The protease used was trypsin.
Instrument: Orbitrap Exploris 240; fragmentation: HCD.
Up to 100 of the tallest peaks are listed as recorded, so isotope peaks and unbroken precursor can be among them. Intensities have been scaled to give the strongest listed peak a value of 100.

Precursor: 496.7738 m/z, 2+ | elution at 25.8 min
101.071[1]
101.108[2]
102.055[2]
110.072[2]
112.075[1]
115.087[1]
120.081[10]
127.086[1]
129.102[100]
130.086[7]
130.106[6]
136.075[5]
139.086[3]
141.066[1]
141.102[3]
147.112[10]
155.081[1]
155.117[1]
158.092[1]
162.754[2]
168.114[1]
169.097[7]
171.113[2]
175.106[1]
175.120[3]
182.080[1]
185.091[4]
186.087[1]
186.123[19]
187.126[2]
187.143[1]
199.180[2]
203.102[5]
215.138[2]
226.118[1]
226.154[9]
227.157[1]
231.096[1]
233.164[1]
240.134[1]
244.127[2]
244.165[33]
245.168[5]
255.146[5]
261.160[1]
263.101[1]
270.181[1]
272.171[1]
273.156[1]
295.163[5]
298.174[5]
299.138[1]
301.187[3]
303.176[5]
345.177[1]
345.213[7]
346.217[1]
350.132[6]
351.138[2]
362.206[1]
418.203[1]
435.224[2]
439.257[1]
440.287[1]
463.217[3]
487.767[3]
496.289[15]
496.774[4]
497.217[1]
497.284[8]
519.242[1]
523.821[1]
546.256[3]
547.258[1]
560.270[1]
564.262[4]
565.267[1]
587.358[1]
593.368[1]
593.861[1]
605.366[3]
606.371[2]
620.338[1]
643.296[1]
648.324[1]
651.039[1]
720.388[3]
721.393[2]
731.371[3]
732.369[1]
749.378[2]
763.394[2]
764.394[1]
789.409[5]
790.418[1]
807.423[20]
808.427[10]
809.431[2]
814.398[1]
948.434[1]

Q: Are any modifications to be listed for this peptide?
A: No modification to report.

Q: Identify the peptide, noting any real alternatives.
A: GKSDFLTPK
Estimated probability: 99%
Alternatives: nothing close

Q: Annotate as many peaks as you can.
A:
m/z 129.102: y1-H2O
m/z 244.165: y2
m/z 807.423: y7
m/z 186.123: b2
m/z 147.112: y1
m/z 120.081: imm. F
m/z 808.427: y7 13C
m/z 226.154: y2-H2O
m/z 130.086: y1-NH3
m/z 169.097: b2-NH3
m/z 345.213: y3
m/z 130.106: y1-H2O 13C
m/z 350.132: internal SDF
m/z 789.409: y7-H2O
m/z 255.146: b3-H2O
m/z 245.168: y2 13C
m/z 496.774: precursor++
m/z 605.366: y5
m/z 720.388: y6
m/z 731.371: b7-H2O
m/z 463.217: internal SDFL
m/z 487.767: precursor-H2O++
m/z 749.378: b7
m/z 187.126: b2 13C
m/z 606.371: y5 13C
m/z 721.393: y6 13C
m/z 101.108: imm. K
m/z 351.138: internal SDF 13C
m/z 809.431: y7 13C2
m/z 168.114: b2-H2O
m/z 790.418: y7-H2O 13C
m/z 346.217: y3 13C
m/z 587.358: y5-H2O
m/z 273.156: b3
m/z 732.369: b7-H2O 13C
m/z 227.157: y2-H2O 13C
m/z 362.206: internal FLT
m/z 440.287: y4-H2O

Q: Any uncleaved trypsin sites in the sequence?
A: 1 missed: after K2.